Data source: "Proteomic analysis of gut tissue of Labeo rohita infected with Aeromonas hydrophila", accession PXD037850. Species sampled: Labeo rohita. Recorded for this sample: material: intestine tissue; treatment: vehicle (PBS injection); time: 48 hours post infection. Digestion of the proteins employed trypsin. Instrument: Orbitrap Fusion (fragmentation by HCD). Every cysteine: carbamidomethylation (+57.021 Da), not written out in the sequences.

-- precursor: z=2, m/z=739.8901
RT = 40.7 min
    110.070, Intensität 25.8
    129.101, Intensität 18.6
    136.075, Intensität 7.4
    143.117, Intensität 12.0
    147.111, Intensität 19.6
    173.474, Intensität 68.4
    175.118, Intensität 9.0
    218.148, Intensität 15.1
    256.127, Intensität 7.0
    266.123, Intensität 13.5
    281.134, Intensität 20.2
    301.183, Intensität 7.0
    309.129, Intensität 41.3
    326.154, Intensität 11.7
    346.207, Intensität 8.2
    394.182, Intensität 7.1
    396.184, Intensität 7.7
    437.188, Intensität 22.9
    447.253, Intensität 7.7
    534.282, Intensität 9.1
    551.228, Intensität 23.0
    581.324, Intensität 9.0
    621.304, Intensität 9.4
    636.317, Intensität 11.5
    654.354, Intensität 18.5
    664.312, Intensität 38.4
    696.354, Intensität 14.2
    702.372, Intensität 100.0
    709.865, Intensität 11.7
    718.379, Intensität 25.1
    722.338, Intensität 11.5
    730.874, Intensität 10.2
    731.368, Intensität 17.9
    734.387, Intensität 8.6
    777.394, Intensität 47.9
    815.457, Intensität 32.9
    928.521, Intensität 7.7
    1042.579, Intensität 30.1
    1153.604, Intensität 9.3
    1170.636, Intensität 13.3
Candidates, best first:
#1 (+43.01)-GAHQNIIPASTGAAK [fairly high]
Formula: C62H103N21O21
Monoisotopic mass: 1477.7637 Da
Error: +1.3 ppm
Share of listed intensity explained: 71%
Bonds covered: 11 of 14
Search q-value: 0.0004
Precursor neutral mass: 1477.766 Da
Marked peaks: 110.070: imm H; 129.101: y1-H2O; 147.111: y1; 218.148: y2; 256.127: internal PAS; 266.123: internal HQ; 281.134: a3; 309.129: b3; 346.207: y4; 437.188: b4; 447.253: y5; 534.282: y6; 551.228: b5; 636.317: a6; 654.354: y13++; 664.312: b6; 702.372: y8; 730.874: p-H2O++; 731.368: p-NH3++; 777.394: b7; 815.457: y9; 1042.579: y11; 1153.604: y12-NH3; 1170.636: y12